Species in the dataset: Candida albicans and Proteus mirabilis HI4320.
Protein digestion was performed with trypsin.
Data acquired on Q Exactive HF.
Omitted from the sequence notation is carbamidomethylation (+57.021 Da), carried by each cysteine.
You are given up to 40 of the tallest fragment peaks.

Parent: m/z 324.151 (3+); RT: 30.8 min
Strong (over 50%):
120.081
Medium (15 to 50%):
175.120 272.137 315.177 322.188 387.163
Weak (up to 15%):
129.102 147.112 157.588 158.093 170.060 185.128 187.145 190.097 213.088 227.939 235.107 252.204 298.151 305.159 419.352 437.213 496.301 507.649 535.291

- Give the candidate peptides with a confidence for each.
  RDDFDFR
Probability correct: 99%

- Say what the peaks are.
  120.08 immonium F | 158.09 y1-NH3 | 175.12 y1 | 272.14 b2 | 305.16 y2-NH3 | 322.19 y2 | 387.16 b3 | 437.21 y3

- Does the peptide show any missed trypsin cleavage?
  No cut occurred after R1, so the count is 1.

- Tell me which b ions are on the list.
  b2 and b3.

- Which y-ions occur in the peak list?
  y1, y2 and y3.